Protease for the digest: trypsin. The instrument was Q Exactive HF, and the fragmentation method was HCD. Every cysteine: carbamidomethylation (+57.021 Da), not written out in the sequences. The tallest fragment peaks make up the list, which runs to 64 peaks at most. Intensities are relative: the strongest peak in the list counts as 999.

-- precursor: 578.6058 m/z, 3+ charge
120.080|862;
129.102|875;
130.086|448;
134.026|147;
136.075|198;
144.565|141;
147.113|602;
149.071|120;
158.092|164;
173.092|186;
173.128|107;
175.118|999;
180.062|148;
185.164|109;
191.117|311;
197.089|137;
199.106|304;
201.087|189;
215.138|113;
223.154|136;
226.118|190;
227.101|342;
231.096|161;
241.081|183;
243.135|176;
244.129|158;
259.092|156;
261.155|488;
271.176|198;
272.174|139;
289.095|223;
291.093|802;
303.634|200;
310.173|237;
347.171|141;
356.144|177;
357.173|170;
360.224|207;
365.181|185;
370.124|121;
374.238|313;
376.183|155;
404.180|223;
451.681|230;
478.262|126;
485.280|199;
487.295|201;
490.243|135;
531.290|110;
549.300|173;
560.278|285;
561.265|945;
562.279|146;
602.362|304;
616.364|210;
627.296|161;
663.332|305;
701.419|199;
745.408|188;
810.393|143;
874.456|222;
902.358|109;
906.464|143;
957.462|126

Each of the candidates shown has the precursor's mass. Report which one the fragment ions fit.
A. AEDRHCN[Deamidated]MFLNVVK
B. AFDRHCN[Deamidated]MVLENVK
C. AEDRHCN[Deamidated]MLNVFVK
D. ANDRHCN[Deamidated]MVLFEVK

B, which is AFDRHCN[Deamidated]MVLENVK. How many b and y ions does each candidate match? 4 for A, 7 for B, 3 for C and 1 for D.

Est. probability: 95%
What each peak is:
* 129.102 = y1-H2O
* 120.080 = F immonium
* 147.113 = y1
* 130.086 = y1-NH3
* 191.117 = a2
* 451.681 = b7^2
* 360.224 = y3
* 701.419 = y6
* 627.296 = b5
* 490.243 = b4
* 902.358 = b7